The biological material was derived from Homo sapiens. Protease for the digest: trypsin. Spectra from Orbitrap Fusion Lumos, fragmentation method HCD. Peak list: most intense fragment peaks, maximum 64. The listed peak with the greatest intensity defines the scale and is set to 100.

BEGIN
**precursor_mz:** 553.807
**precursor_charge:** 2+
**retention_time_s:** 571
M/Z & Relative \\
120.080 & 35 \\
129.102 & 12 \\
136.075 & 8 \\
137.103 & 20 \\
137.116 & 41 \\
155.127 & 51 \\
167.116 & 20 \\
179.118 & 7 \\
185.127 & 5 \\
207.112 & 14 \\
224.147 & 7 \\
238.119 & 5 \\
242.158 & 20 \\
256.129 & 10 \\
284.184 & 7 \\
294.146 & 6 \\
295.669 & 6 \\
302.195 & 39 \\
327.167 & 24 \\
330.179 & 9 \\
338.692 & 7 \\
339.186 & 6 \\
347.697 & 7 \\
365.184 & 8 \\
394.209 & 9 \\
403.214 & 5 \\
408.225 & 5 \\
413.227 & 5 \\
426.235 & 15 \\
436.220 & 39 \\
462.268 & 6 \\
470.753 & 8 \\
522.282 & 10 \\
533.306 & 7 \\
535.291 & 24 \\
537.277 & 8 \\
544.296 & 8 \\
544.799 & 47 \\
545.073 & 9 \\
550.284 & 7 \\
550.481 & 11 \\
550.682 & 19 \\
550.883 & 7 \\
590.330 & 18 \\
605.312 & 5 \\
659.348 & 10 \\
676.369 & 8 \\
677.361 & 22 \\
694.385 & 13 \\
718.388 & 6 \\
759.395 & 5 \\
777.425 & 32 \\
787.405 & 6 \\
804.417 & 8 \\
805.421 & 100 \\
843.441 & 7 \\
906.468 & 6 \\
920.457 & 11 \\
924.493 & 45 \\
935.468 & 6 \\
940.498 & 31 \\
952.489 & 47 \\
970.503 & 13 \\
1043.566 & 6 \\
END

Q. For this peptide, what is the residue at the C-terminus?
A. Lysine (K).

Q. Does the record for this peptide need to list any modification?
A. Yes. The peptide carries the following: a heavy SILAC label on R1 and a heavy SILAC label on K10.

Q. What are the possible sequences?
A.
1. R(+10)PPTAGSQFK(+8) (firm)

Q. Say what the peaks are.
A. 120.08 (imm. F), 137.12 (y(1)-H2O), 155.13 (y(1)), 284.18 (y(2)-H2O), 295.67 (b(6)++), 302.20 (y(2)), 327.17 (internal PTAG), 330.18 (b(7)-H2O++), 339.19 (b(7)++), 365.18 (y(7)-NH3++), 394.21 (b(8)-H2O++), 403.21 (b(8)++), 413.23 (y(3)-NH3), 462.27 (b(4)), 470.75 (y(9)++), 533.31 (b(5)), 544.80 (precursor-H2O++), 590.33 (b(6)), 659.35 (b(7)-H2O), 677.36 (b(7)), 777.43 (a(8)), 787.41 (b(8)-H2O), 805.42 (b(8)), 843.44 (y(8)), 924.49 (a(9)), 935.47 (b(9)-NH3), 940.50 (y(9)), 952.49 (b(9))

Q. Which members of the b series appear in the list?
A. b4, b5, b6, b7, b8 and b9.

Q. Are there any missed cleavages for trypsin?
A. Count: 0.